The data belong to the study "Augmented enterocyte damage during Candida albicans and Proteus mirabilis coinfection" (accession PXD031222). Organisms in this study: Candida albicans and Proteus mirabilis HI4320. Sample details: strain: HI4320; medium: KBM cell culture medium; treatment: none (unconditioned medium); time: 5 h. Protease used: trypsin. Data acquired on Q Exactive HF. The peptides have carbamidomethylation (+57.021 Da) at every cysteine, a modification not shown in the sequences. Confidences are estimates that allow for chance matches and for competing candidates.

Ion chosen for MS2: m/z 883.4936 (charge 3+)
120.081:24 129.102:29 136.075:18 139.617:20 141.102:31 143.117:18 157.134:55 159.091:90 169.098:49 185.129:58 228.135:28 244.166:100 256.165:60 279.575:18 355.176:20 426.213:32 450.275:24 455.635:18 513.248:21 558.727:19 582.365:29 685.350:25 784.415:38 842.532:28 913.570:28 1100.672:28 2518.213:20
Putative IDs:
1. ALAVNISDLAAVGADPAWASLALTLPK (0.90)
Monoisotopic mass: 2647.4585 Da; Bond coverage: 7 of 26; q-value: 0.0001; From protein: Thiamine-monophosphate kinase (thiL, B4EU21); Residues: 68-94
Peak assignments: 129.102 y1-H2O, 141.102 int(PA-CO), 157.134 a2, 159.091 W immonium, 169.098 int(PA), 185.129 b2, 228.135 int(NI), 244.166 y2, 256.165 b3, 355.176 int(PAW), 426.213 int(PAWA), 513.248 int(PAWAS), 582.365 b6, 784.415 b8, 842.532 y8, 913.570 y9